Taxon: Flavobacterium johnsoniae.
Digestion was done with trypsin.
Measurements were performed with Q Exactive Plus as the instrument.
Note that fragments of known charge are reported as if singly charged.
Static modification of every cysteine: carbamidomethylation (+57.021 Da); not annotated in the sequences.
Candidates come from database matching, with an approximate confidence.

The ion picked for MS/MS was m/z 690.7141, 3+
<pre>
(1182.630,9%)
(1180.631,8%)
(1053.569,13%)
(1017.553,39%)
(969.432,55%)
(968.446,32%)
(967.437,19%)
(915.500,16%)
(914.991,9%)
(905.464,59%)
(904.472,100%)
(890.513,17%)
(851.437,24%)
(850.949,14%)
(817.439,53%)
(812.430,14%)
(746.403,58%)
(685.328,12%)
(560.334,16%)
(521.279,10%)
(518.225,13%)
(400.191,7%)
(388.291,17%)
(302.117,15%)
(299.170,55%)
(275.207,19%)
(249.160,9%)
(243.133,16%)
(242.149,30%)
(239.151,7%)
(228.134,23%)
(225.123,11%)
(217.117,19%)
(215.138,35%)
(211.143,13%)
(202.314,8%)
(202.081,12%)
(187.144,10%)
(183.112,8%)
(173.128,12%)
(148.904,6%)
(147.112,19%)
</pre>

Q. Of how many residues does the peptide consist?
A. Number of residues: 18.

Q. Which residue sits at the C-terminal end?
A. K (lysine).

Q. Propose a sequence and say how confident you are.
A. IQKPIFYYLSAGEGDIKK
Estimated probability: 99%

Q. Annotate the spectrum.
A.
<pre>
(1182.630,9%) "?"
(1180.631,8%) "y11"
(1053.569,13%) "b8"
(1017.553,39%) "y10"
(969.432,55%) "?"
(968.446,32%) "?"
(967.437,19%) "?"
(915.500,16%) "y16^2 13C"
(914.991,9%) "y16^2"
(905.464,59%) "?"
(904.472,100%) "y9"
(890.513,17%) "b7"
(851.437,24%) "?"
(850.949,14%) "y15^2"
(817.439,53%) "y8"
(812.430,14%) "?"
(746.403,58%) "y7"
(685.328,12%) "?"
(560.334,16%) "y5"
(521.279,10%) "?"
(518.225,13%) "?"
(400.191,7%) "?"
(388.291,17%) "y3"
(302.117,15%) "?"
(299.170,55%) "?"
(275.207,19%) "y2"
(249.160,9%) "?"
(243.133,16%) "?"
(242.149,30%) "b2"
(239.151,7%) "?"
(228.134,23%) "?"
(225.123,11%) "b2-NH3"
(217.117,19%) "?"
(215.138,35%) "?"
(211.143,13%) "internal PI"
(202.314,8%) "?"
(202.081,12%) "?"
(187.144,10%) "?"
(183.112,8%) "?"
(173.128,12%) "?"
(148.904,6%) "?"
(147.112,19%) "y1"
</pre>

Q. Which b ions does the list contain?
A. b2, b7 and b8.